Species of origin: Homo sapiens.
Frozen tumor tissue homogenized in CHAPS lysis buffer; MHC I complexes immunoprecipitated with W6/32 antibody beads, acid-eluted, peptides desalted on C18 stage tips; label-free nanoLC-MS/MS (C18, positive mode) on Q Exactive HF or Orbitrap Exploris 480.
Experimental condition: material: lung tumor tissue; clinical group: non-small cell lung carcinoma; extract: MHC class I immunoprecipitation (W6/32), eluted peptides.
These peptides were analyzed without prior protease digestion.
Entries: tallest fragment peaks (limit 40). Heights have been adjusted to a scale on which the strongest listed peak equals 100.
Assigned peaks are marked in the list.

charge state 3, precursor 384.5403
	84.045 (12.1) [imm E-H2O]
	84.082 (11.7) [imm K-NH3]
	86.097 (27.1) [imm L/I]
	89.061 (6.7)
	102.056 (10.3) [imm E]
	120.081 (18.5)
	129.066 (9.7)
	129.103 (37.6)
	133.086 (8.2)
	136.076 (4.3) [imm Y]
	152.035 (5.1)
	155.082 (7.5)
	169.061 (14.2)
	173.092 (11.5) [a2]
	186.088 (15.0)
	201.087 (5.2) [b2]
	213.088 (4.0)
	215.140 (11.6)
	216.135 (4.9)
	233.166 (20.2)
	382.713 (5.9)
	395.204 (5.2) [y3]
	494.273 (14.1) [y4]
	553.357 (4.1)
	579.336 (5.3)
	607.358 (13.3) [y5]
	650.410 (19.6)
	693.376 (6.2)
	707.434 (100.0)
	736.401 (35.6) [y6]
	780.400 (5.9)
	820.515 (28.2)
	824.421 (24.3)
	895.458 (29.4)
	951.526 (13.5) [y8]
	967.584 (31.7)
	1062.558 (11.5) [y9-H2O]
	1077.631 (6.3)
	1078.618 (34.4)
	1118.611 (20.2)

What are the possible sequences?
AESKEIVRGY (confidence 99%)
Looks chimeric with: GQFIGPHRIK [z=3] - b2 (186.088), y4 (553.357), y5 (650.410), y6 (707.434), y7 (820.515), y8 (967.584)